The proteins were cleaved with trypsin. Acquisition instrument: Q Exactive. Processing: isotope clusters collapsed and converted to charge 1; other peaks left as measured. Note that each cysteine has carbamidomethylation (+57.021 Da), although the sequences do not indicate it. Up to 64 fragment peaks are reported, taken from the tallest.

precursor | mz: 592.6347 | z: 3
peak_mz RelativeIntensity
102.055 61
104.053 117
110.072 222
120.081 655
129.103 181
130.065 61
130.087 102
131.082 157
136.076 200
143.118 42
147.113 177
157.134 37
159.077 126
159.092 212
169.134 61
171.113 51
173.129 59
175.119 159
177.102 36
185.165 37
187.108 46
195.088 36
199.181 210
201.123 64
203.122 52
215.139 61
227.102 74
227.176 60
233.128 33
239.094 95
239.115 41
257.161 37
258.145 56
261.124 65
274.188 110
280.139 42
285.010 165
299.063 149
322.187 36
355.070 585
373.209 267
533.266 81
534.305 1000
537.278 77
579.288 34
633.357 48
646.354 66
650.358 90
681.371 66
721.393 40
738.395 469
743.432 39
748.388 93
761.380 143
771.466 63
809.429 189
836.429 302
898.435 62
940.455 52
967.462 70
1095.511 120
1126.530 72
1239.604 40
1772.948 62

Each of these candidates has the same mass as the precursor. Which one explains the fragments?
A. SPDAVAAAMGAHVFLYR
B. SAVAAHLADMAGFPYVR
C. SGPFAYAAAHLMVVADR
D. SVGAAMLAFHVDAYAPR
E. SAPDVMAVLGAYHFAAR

The answer is SAVAAHLADMAGFPYVR, option B. Compare the matched b and y ions: 1 for A, 17 for B, 1 for C, 2 for D and 3 for E.

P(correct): 99%
What each peak is: y1 +R at 175.119, y2 +V at 274.188, y4 +PY at 534.305, y5 +F at 681.371, y6 +G at 738.395, y7 +A at 809.429, y8 +M at 940.455, y10 +AD at 1126.530, y11 +L at 1239.604, b2 +SA at 159.077, b3 +V at 258.145, b6 +AAH at 537.278, b7 +L at 650.358, b8 +A at 721.393, b9 +D at 836.429, b10 +M at 967.462, b12 +AG at 1095.511, y2-NH3 at 257.161, a2 at 131.082, internal AV-CO at 143.118, internal AV at 171.113, internal PY-CO at 233.128, internal PY at 261.124, internal AAH at 280.139, internal AHL at 322.187, immonium M at 104.053, immonium H at 110.072, immonium F at 120.081, immonium Y at 136.076